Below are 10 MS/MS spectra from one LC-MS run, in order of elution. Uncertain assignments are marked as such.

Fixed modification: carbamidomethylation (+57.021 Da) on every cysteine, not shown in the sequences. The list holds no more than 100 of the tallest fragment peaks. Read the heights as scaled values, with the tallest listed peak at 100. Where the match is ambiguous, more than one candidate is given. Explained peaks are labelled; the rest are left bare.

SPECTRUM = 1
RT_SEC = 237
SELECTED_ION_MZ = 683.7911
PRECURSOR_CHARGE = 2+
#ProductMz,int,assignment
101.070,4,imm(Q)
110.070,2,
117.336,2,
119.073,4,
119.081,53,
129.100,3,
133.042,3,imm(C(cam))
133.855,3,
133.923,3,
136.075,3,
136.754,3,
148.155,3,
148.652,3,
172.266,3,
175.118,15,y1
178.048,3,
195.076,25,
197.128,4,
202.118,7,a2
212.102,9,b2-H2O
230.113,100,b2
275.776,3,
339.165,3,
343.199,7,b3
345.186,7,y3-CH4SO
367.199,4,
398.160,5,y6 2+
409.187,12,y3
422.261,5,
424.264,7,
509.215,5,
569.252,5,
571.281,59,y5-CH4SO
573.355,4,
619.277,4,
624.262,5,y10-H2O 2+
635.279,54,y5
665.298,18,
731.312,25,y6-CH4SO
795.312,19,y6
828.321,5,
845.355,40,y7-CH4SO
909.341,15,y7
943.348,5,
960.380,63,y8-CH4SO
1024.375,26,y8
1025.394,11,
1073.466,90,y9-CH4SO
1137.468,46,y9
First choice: TQLDNCPESM[+15.9949]R 0.99
Monoisotopic mass: 1365.5653 Da | Order not shown by the fragments: T1-Q2, P7-E8, S9-M10

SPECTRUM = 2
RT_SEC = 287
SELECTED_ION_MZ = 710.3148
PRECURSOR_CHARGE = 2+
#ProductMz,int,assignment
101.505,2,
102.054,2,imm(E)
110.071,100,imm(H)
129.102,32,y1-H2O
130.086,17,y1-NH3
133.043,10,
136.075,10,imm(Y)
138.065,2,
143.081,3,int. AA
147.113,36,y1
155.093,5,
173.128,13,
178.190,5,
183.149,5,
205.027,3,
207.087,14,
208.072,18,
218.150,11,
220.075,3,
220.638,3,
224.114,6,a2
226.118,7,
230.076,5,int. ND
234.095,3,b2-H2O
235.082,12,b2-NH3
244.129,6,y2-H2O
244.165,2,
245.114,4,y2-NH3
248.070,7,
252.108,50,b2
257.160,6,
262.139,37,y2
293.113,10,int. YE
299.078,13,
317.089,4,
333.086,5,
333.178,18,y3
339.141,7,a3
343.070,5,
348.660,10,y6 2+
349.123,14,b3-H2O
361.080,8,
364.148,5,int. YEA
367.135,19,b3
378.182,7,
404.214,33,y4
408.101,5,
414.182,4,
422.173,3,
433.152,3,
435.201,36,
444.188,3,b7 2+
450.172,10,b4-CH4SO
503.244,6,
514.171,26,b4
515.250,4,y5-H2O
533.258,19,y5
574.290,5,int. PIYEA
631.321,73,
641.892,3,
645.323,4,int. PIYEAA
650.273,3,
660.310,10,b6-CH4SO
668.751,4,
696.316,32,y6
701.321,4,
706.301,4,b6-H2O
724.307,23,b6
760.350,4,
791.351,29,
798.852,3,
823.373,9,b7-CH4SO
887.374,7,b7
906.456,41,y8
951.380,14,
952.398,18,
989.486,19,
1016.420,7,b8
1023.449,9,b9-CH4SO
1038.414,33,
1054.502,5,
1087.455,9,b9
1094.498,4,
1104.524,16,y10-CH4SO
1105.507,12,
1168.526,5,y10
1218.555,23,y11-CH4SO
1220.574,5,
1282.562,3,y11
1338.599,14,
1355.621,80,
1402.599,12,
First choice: HNDM[+15.9949]PIYEAADK 0.99
Monoisotopic mass: 1418.6136 Da | Order not shown by the fragments: P5-I6

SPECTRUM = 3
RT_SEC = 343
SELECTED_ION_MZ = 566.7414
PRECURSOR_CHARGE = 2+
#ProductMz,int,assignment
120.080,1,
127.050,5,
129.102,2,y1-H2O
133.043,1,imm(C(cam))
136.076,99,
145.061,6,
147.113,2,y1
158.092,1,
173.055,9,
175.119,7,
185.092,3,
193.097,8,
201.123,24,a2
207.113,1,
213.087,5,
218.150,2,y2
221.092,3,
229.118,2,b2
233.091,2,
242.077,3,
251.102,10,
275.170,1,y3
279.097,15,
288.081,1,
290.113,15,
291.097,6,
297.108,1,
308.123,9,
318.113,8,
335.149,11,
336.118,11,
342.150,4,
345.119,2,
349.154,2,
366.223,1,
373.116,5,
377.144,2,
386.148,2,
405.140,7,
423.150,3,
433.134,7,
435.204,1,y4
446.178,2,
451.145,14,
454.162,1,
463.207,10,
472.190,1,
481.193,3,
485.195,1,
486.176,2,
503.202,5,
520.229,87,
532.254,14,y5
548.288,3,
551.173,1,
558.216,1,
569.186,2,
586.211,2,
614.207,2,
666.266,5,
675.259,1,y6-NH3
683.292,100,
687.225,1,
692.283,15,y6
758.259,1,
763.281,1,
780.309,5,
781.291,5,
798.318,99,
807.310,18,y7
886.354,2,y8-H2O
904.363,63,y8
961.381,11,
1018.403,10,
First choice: DIPDCPCGAK 0.99
Monoisotopic mass: 1131.4689 Da | Order not shown by the fragments: D1-I2

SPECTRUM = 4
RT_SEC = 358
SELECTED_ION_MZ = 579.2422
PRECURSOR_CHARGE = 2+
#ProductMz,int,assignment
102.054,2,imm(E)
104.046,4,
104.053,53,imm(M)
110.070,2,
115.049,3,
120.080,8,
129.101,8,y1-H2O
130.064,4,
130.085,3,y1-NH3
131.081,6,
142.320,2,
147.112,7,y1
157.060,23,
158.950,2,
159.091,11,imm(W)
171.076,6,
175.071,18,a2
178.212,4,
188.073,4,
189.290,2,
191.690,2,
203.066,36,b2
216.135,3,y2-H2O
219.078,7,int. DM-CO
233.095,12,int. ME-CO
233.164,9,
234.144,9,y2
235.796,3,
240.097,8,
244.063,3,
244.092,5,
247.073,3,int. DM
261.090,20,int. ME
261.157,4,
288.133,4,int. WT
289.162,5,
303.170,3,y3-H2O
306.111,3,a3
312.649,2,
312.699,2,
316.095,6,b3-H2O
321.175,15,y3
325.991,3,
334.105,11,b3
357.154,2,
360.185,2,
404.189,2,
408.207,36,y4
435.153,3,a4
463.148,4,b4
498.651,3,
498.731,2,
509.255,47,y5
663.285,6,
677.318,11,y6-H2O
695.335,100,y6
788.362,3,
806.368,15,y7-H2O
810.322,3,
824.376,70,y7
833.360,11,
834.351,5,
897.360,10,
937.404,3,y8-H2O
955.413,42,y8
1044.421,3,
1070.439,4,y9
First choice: SDMEWTSSSK 0.99
Monoisotopic mass: 1156.4707 Da | Order not shown by the fragments: none

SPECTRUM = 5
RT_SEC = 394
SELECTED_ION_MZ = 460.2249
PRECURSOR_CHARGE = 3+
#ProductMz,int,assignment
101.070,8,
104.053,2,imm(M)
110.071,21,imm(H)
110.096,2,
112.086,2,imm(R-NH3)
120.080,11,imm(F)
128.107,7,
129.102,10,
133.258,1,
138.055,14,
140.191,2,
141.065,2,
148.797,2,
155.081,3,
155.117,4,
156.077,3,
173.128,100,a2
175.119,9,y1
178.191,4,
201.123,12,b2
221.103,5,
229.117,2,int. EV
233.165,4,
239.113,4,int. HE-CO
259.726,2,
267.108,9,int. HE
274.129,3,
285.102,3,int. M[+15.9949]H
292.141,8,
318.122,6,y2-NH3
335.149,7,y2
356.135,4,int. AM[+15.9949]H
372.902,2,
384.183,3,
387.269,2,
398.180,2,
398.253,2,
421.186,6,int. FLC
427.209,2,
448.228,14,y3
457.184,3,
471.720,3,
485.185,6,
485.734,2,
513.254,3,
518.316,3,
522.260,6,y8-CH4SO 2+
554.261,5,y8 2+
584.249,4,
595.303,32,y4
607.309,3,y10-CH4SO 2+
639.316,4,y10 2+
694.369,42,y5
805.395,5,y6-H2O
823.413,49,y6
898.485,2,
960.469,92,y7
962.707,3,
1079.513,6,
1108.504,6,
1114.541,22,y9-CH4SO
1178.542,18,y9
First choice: TVAM[+15.9949]HEVFLCR 0.99
Monoisotopic mass: 1377.6533 Da | Order not shown by the fragments: none

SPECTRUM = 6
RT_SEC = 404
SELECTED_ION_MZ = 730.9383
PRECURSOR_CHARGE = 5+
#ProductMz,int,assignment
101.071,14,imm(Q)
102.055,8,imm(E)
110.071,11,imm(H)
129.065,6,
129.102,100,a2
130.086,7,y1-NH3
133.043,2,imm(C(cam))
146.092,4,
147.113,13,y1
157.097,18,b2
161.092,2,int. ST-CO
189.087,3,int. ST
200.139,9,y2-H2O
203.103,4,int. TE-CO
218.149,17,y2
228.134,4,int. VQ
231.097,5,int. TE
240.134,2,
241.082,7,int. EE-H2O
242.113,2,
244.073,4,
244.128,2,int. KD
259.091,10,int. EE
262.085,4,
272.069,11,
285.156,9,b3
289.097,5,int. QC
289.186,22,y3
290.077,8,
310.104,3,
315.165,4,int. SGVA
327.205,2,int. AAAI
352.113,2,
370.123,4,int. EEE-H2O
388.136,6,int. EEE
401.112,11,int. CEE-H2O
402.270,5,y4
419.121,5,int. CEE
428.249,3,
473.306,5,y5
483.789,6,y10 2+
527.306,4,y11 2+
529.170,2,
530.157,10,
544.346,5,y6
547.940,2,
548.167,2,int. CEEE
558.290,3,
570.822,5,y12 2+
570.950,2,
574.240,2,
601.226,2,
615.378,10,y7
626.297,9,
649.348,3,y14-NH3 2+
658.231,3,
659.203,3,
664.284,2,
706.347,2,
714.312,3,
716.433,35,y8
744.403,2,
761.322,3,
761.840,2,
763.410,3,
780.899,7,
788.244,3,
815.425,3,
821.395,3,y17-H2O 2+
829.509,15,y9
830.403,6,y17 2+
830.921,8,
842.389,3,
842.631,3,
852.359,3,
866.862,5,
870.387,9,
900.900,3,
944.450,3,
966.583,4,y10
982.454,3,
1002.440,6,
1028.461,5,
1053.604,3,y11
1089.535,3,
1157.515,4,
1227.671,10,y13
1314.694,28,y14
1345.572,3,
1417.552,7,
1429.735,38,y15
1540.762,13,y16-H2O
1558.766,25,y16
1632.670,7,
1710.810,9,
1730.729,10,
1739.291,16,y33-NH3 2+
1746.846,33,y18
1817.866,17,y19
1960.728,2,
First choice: GVQCEEEEEEKKDSGVASTEDSSSSHITAAAIAAK 0.50 or GVQCEEEEEEKKDSGVASTEDSSSSHITAAALAAK 0.50

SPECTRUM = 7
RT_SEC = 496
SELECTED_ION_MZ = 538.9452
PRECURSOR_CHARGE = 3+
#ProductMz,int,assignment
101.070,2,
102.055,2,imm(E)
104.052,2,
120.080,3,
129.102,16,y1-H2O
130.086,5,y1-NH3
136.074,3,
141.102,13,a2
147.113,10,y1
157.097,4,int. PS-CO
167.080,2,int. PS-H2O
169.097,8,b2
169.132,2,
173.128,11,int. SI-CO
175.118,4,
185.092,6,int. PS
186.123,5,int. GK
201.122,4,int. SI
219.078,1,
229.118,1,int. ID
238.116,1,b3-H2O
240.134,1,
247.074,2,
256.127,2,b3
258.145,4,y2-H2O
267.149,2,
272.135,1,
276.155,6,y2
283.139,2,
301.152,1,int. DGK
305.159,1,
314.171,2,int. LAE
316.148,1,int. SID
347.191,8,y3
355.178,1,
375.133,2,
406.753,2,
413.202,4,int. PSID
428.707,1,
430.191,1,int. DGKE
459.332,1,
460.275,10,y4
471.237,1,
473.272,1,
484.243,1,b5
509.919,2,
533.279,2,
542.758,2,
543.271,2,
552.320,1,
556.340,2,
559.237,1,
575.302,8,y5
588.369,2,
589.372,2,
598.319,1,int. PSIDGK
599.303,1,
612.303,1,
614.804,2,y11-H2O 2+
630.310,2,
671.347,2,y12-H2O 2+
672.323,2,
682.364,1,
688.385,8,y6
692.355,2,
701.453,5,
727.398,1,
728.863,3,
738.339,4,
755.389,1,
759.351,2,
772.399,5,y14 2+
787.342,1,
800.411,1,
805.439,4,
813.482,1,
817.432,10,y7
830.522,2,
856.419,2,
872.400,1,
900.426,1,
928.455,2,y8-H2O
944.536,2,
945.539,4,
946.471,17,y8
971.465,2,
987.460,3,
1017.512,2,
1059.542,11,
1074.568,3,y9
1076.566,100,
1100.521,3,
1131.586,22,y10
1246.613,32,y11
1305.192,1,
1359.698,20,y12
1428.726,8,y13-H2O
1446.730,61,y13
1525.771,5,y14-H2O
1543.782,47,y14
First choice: APSIDGKEELDLAEK 0.99
Monoisotopic mass: 1613.8148 Da | Order not shown by the fragments: none

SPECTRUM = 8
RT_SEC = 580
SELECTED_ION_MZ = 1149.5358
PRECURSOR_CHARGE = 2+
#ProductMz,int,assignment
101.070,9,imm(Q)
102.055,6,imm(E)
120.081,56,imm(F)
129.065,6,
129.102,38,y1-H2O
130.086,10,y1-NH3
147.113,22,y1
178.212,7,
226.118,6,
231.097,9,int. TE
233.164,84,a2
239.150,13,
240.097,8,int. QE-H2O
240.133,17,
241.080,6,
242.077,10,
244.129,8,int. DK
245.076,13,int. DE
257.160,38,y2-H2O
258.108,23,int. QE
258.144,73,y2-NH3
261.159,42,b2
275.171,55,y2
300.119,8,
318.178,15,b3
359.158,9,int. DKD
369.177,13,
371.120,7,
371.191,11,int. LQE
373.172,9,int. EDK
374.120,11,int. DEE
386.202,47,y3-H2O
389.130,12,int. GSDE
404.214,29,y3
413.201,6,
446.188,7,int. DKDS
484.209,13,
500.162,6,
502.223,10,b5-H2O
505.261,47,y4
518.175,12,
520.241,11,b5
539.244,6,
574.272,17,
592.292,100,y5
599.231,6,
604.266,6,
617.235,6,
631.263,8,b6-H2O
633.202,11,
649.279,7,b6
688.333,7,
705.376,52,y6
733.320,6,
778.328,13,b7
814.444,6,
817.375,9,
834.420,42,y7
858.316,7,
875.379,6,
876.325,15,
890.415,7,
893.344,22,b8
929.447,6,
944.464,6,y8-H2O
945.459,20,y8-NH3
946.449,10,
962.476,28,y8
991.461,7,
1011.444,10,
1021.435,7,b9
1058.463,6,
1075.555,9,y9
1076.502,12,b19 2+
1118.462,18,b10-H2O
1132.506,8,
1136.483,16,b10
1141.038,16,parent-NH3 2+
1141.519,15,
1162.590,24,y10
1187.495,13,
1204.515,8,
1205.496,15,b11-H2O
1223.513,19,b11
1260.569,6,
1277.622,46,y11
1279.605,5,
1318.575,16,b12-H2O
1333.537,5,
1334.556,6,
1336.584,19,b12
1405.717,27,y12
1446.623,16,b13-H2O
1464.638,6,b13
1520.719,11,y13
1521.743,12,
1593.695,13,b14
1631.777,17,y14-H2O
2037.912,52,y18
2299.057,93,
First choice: FLGSDEEDKDSLQELSTEQK 0.99
Monoisotopic mass: 2297.0547 Da | Order not shown by the fragments: F1-L2, S4-D5

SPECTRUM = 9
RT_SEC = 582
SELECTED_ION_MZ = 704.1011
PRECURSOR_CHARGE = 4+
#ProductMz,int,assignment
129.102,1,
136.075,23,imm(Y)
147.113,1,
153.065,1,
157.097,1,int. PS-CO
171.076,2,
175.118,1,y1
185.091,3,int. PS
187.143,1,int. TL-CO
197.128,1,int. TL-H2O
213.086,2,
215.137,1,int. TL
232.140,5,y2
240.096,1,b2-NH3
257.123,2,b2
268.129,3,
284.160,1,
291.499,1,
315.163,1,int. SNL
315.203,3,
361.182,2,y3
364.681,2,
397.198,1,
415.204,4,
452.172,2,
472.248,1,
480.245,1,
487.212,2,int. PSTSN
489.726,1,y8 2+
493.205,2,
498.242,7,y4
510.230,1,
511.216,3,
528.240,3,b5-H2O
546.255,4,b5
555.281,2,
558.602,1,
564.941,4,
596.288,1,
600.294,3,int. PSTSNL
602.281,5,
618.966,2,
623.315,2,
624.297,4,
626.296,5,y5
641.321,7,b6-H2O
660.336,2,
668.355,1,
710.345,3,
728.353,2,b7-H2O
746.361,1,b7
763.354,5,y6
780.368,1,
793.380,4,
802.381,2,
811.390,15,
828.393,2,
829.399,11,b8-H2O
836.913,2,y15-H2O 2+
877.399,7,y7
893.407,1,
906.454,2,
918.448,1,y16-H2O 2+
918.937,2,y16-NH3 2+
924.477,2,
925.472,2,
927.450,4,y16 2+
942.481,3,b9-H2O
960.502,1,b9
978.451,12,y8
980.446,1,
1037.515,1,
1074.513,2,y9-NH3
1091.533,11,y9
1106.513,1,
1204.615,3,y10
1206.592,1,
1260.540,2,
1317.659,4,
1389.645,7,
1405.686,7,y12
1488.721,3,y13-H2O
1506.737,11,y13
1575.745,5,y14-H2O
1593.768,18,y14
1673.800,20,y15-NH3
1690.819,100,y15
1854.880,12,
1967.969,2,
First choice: QQSTTLSTLYPSTSNLLTNHQHEGR 0.99
Monoisotopic mass: 2812.3740 Da | Order not shown by the fragments: S3-T5, L6-S7, T8-L9, S14-N15

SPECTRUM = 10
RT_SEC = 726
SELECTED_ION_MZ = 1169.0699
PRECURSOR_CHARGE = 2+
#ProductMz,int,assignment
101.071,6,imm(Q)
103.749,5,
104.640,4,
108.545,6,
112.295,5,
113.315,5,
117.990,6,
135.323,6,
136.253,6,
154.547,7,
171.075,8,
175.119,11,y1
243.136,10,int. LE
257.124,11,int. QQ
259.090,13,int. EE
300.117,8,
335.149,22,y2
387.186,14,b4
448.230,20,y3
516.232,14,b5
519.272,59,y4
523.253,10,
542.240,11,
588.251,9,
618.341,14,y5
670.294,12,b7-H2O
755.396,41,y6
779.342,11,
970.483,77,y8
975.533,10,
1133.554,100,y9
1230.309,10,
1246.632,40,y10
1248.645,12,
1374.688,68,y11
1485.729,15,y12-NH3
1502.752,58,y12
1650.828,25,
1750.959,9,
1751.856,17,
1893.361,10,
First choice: SGLEEATFQQIYSQHVALCR 0.99
Monoisotopic mass: 2336.1219 Da | Order not shown by the fragments: S1-E4, A6-F8, S13-Q14

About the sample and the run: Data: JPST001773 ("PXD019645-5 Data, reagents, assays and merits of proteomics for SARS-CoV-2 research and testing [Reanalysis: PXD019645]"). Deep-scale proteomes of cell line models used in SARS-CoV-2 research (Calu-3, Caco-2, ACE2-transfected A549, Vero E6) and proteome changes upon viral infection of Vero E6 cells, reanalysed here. Cleavage enzyme: trypsin. Data were collected on Orbitrap Fusion Lumos.